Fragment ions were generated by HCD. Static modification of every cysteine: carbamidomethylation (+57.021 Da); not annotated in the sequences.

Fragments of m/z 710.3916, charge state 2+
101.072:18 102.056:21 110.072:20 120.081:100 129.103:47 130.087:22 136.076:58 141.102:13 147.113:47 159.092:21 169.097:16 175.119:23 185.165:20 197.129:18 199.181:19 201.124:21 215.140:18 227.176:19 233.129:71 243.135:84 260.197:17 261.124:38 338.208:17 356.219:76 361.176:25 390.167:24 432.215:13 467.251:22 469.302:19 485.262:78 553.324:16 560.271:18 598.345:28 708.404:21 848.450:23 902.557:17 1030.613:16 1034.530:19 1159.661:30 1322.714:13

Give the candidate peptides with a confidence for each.
PYEQSSLLELIK
Posterior probability: 99%
Lower-ranked matches: none found

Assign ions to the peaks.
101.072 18 imm(Q)
102.056 21 imm(E)
110.072 20 ?
120.081 100 ?
129.103 47 y1-H2O
130.087 22 y1-NH3
136.076 58 imm(Y)
141.102 13 ?
147.113 47 y1
159.092 21 ?
169.097 16 ?
175.119 23 ?
185.165 20 ?
197.129 18 ?
199.181 19 ?
201.124 21 ?
215.140 18 ?
227.176 19 ?
233.129 71 a2
243.135 84 ?
260.197 17 y2
261.124 38 b2
338.208 17 internal LLE-H2O
356.219 76 internal LLE
361.176 25 ?
390.167 24 b3
432.215 13 ?
467.251 22 ?
469.302 19 internal LLEL
485.262 78 ?
553.324 16 ?
560.271 18 ?
598.345 28 ?
708.404 21 ?
848.450 23 ?
902.557 17 y8
1030.613 16 y9
1034.530 19 ?
1159.661 30 y10
1322.714 13 y11